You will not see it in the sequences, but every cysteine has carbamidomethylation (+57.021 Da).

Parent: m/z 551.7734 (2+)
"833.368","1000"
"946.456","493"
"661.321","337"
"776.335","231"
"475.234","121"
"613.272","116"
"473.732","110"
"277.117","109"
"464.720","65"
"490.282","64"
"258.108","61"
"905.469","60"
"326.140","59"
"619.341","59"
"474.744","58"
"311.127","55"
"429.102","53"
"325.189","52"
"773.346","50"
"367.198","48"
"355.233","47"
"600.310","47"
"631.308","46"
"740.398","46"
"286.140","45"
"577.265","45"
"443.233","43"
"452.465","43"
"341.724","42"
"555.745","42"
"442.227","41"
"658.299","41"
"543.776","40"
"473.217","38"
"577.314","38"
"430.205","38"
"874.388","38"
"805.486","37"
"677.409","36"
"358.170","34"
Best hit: GVLGDWWNR [near certain]
PTMs: none
Calculated mass: 1101.5356 Da
Matched intensity: 61%
From protein: Isoleucine--tRNA ligase (ileS, Q9AAA5)
Location: 160-168
Neutral mass: 1101.532 Da
Fragment annotation:
ion	m/z
int(LGD)	286.140
b5	442.227
y7-H2O++	464.720
y7++	473.732
y3	475.234
y4	661.321
y5	776.335
y6	833.368
y7	946.456

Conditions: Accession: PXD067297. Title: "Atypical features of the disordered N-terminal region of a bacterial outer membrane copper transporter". Material from Caulobacter vibrioides NA1000 was analysed. Sample conditions: strain: NA1000; medium: PYE. Peptides were generated by digestion with trypsin. Run on timsTOF Pro.